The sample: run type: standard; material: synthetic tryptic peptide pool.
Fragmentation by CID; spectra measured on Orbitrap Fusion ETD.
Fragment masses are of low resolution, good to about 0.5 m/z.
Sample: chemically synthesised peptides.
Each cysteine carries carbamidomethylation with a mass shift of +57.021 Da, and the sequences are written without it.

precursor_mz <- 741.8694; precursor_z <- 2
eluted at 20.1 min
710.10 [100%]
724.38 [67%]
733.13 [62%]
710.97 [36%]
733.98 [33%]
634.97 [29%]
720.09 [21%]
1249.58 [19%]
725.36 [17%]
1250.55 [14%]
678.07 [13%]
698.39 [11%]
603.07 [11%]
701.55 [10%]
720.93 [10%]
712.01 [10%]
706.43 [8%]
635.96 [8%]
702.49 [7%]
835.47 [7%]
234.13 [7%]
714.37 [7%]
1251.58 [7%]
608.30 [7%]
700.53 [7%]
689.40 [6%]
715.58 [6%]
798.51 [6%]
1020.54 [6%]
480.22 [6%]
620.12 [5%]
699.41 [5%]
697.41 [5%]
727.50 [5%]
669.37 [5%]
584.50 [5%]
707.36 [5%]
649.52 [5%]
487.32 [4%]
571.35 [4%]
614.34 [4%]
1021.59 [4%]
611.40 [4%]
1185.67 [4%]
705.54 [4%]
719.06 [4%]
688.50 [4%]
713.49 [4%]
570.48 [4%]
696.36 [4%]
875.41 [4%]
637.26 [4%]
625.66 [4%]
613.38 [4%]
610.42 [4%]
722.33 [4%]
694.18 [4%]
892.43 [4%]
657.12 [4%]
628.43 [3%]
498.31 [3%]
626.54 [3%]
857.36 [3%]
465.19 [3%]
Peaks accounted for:
m/z 234.13: y2 +SK
m/z 480.22: y4 +MD
m/z 608.30: y5 +K
m/z 835.47: y8 +GGI
m/z 1020.54: y10 +GQ
m/z 634.97: y12 2+ +TM[Oxidation]
m/z 875.41: b9
m/z 1249.58: b12 +KMD
m/z 857.36: b9-H2O
m/z 733.13: p-H2O 2+
m/z 1021.59: y10 isotope
Sequence: TITM[Oxidation]GQGGIKMDSK
Estimated probability: 0.99
Modifications: oxidation on M4
Calculated mass: 1481.7218 Da
Matched intensity: 22%
Backbone bonds with an ion: 6 of 13
Order not fixed by the main ion series: T1-I2, T3-M4, G5-Q6, G7-I9, M11-D12, S13-K14